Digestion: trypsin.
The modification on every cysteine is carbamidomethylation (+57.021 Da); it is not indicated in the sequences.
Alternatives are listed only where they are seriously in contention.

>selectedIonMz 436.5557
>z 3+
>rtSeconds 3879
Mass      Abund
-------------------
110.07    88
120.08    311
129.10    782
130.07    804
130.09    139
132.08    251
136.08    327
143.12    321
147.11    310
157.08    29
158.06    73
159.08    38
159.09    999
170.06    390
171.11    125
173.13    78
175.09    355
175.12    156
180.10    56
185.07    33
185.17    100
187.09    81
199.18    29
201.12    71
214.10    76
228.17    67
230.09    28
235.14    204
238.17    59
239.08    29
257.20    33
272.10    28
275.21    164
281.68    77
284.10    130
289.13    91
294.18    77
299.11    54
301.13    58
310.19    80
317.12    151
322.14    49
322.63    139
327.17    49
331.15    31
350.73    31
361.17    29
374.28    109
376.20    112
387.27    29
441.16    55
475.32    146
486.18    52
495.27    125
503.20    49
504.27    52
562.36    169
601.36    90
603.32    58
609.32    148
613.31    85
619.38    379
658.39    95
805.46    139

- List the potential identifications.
  1. WNW(ox)WGSTVKK: high

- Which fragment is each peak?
  147.11 → y1
275.21 → y2
374.28 → y3
475.32 → y4
238.17 → y4 2+
562.36 → y5
281.68 → y5 2+
619.38 → y6
310.19 → y6 2+
805.46 → y7
504.27 → y8 2+
301.13 → b2
503.20 → b3
129.10 → y1-H2O
130.09 → y1-NH3
257.20 → y2-H2O
601.36 → y6-H2O
495.27 → y8-H2O 2+
284.10 → b2-NH3
486.18 → b3-NH3
159.09 → immonium W

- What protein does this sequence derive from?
  Chymotrypsin-like elastase family member 3A (CELA3A, P09093, Homo sapiens), residues 191 to 200.

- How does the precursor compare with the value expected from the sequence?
  Compared with the calculated m/z (436.5559), the error amounts to -0.4 ppm.

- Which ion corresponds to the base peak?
  At m/z 159.09: immonium W, corresponding to the immonium ion of tryptophan.

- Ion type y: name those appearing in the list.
  y1, y2, y3, y4, y5, y6, y7 and y8.